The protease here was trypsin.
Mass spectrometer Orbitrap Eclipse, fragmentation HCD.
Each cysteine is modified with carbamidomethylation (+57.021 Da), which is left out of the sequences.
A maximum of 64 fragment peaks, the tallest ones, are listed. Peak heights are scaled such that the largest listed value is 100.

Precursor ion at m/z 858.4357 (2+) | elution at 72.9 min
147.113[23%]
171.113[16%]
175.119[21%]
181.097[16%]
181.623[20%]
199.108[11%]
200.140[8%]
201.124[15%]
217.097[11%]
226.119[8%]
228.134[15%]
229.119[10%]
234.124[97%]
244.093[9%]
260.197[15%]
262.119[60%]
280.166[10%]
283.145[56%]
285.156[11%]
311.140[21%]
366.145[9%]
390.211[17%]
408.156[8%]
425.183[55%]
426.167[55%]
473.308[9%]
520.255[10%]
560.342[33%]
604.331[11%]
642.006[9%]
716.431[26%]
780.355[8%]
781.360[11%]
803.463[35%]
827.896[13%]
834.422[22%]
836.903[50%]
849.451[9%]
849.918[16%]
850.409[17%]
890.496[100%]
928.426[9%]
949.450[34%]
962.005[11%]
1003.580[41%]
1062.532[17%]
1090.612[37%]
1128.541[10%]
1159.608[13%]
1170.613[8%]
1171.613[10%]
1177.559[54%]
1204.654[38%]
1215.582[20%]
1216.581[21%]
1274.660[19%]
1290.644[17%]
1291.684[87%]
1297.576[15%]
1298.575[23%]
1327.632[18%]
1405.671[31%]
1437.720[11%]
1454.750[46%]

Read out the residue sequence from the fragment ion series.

At charge 2+, a precursor m/z of 858.4357 gives a neutral mass of 1714.857 Da.

y series, reading in from the C-terminus, initial value water plus a proton (19.018):
y1 147.113: +128.095 = K
y2 260.197: +113.084 = L/I
y4 473.308: +213.111 = perhaps G + R, or N + V (order unknown)
y5 560.342: +87.034 = S
y? 716.431: +156.089 = perhaps R, or G + V (order unknown)
y? 803.463: +87.032 = S
y? 890.496: +87.033 = S
y? 1003.580: +113.084 = L/I
y? 1090.612: +87.032 = S
y? 1204.654: +114.042 = N
y? 1291.684: +87.030 = S
y? 1454.750: +163.066 = Y
The last y ion falls 261.11 short of MH+, which corresponds to perhaps F + N (order unknown)

b series, read from the N-terminus, starting from a proton (1.007):
b2 262.119: +261.112 = perhaps F + N (order unknown)
b3 425.183: +163.064 = Y

The steps fix (261.112 Da)YSNSLSS(156.089 Da)S(213.111 Da)LK, where a mass stands for residues that they leave open. Read L as L or I.

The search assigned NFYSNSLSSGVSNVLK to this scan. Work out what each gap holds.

NF weighs 261.111, for the gap of 261.112.
GV weighs 156.090, for the gap of 156.089.
NV weighs 213.111, for the gap of 213.111.
The peptide's calculated mass is 1714.853 Da.

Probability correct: 99%
Peak identities:
ion	m/z
y1	147.113
int SL	201.124
a2	234.124
y2	260.197
b2	262.119
int FY-CO	283.145
int FY	311.140
b3-NH3	408.156
b3	425.183
y4	473.308
y5	560.342
y7	716.431
y8	803.463
parent-NH3++	849.918
y9	890.496
y10	1003.580
y11	1090.612
y12	1204.654
y13-NH3	1274.660
y13	1291.684
y14-NH3	1437.720
y14	1454.750